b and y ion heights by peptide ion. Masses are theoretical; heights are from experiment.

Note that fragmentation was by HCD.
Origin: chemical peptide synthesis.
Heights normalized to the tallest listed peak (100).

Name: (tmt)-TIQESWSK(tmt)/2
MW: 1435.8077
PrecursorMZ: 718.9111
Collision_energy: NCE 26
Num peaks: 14
331.218 97 b1+
376.276 47 y1+
444.302 95 b2+
463.308 63 y2+
572.361 55 b3+
649.387 42 y3+
701.403 100 b4+
736.419 97 y4+
788.435 43 b5+
865.462 56 y5+
974.514 26 b6+
993.520 74 y6+
1061.547 21 b7+
1106.604 54 y7+

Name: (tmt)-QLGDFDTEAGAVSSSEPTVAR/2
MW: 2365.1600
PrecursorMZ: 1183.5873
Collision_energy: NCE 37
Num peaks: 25
175.119 32 y1+
246.156 9 y2+
358.229 100 b1+
471.313 41 b2+
528.334 18 b3+
543.325 84 y5+
643.361 80 b4+
672.367 4 y6+
759.400 8 y7+
790.430 12 b5+
846.432 7 y8+
905.457 44 b6+
933.464 17 y9+
1006.504 8 b7+
1032.532 9 y10+
1103.569 7 y11+
1135.547 15 b8+
1160.591 18 y12+
1206.584 7 b9+
1231.628 18 y13+
1334.643 9 b11+
1360.670 5 y14+
1433.711 8 b12+
1461.718 23 y15+
1723.813 8 y17+

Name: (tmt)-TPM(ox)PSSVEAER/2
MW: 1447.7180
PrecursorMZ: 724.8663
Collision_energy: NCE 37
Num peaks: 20
175.119 41 y1+
304.162 2 y2+
331.218 100 b1+
375.199 26 y3+
437.717 4 y8++
504.241 3 y4+
559.761 3 y10++
575.306 10 b3+
603.310 3 y5+
672.359 2 b4+
690.342 7 y6+
759.391 1 b5+
777.374 3 y7+
846.423 2 b6+
874.427 41 y8+
945.491 2 b7+
1021.462 1 y9+
1074.534 2 b8+
1118.515 13 y10+
1274.614 2 b10+

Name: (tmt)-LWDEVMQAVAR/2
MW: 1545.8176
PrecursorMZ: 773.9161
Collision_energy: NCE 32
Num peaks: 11
175.119 16 y1+
246.156 3 y2+
343.254 23 b1+
345.224 2 y3+
416.262 3 y4+
529.334 5 b2+
544.320 2 y5+
644.361 17 b3+
675.361 3 y6+
773.403 20 b4+
774.429 100 y7+

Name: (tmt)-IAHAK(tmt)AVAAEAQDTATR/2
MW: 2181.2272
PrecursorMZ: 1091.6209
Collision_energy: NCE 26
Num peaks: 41
175.119 25 y1+
276.167 3 y2+
343.254 35 b1+
347.204 7 y3+
414.291 34 b2+
448.251 100 y4+
551.350 32 b3+
563.278 7 y5+
610.898 2 b8++
622.387 23 b4+
646.416 2 b9++
691.337 5 y6+
710.937 6 b10++
746.456 4 b11++
762.374 39 y7+
780.931 4 y13++
810.485 7 b12++
816.449 23 y14++
867.999 16 b13++
884.979 39 y15++
891.417 10 y8+
918.523 8 b14++
920.497 61 y16++
954.041 9 b15++
962.454 15 y9+
979.645 27 b5+
1004.565 14 b16++
1033.491 37 y10+
1050.682 17 b6+
1132.559 20 y11+
1203.596 36 y12+
1220.788 16 b8+
1291.825 13 b9+
1420.868 22 b10+
1491.905 5 b11+
1560.854 24 y13+
1619.963 4 b12+
1631.891 24 y14+
1734.990 42 b13+
1768.950 22 y15+
1839.987 19 y16+

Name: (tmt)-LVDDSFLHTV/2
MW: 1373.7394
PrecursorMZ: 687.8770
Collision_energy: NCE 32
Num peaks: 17
110.071 100 immonium H
219.134 7 y2+
343.254 14 b1+
352.192 2 y6++
356.193 31 y3+
442.323 5 b2+
469.277 3 y4+
557.350 12 b3+
578.814 36 b8++
616.345 1 y5+
629.337 28 b9++
672.377 20 b4+
703.377 2 y6+
759.409 18 b5+
818.404 1 y7+
906.477 46 b6+
1019.561 60 b7+

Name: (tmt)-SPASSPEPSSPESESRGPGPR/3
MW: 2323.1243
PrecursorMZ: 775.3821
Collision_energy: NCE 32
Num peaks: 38
175.119 12 y1+
272.172 2 y2+
317.202 43 b1+
320.188 1 y6++
363.704 21 y7++
426.246 7 y4+
428.225 1 y8++
471.741 19 y9++
483.267 16 y5+
485.292 9 b3+
572.324 15 b4+
584.789 12 y11++
628.305 6 y12++
659.356 37 b5+
720.347 100 y14++
726.401 6 y7+
833.395 16 y16++
855.443 2 y8+
876.911 8 y17++
885.452 60 b7+
920.427 9 y18++
921.439 6 b16++
942.475 5 y9+
949.950 2 b17++
955.946 4 y19++
1004.472 59 y20++
1026.987 3 b19++
1069.536 6 b9+
1071.518 1 y10+
1075.514 9 b20++
1156.568 5 b10+
1168.571 6 y11+
1255.603 2 y12+
1342.635 1 y13+
1382.664 3 b12+
1439.687 5 y14+
1598.738 1 b14+
1665.783 1 y16+

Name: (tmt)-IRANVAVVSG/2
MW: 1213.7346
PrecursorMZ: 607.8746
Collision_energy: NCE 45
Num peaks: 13
163.071 28 y2+
262.140 3 y3+
343.254 4 b1+
392.256 35 b5++
427.774 100 b6++
477.308 19 b7++
499.355 4 b2+
526.843 3 b8++
570.393 1 b3+
684.435 9 b4+
783.504 20 b5+
854.541 42 b6+
953.609 11 b7+

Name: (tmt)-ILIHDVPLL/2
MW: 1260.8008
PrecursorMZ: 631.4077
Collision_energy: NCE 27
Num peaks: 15
245.186 5 y2+
342.239 100 y3+
353.744 3 b4++
411.258 44 b5++
441.307 5 y4+
456.338 3 b2+
460.284 2 y8++
460.792 64 b6++
509.318 23 b7++
565.860 32 b8++
569.422 8 b3+
706.481 5 b4+
821.508 24 b5+
919.561 3 y8+
920.577 74 b6+

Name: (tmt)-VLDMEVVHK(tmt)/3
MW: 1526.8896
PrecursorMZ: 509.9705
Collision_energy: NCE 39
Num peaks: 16
257.171 100 y2++
306.705 14 y3++
329.239 12 b1+
356.239 2 y4++
376.276 76 y1+
420.761 1 y5++
442.323 7 b2+
486.281 2 y6++
513.335 71 y2+
557.350 48 b3+
612.403 18 y3+
688.390 22 b4+
711.471 3 y4+
817.433 51 b5+
916.501 14 b6+
1015.570 4 b7+

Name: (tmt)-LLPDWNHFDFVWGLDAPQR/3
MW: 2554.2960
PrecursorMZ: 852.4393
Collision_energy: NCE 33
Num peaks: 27
175.119 10 y1+
343.254 13 b1+
400.230 15 y3+
456.338 33 b2+
471.267 72 y4+
553.303 48 b7++
586.294 10 y5+
626.837 23 b8++
668.418 43 b4+
684.351 100 b9++
699.378 9 y6+
756.400 46 y7+
757.885 52 b10++
794.389 11 y13++
807.419 32 b11++
854.497 10 b5+
900.459 5 b12++
928.970 8 b13++
942.479 63 y8+
944.450 10 y15++
968.540 55 b6+
1041.548 22 y9+
1043.025 7 b15++
1105.599 5 b7+
1188.616 21 y10+
1303.643 23 y11+
1450.711 13 y12+

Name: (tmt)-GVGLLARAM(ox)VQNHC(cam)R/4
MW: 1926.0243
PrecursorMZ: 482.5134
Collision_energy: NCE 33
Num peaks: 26
175.119 17 y1+
236.608 45 y3++
287.192 6 b1+
293.629 13 y4++
335.150 58 y2+
357.659 4 y5++
386.260 8 b2+
407.193 6 y6++
443.282 100 b3+
448.798 14 b7++
457.896 7 y11+++
472.209 60 y3+
484.316 25 b8++
514.598 2 y13+++
531.635 4 b13+++
556.366 76 b4+
557.834 67 b9++
586.251 64 y4+
607.368 28 b10++
629.798 18 y10++
669.450 5 b5+
671.397 15 b11++
686.340 16 y11++
714.310 12 y5+
728.419 12 b12++
771.393 5 y13++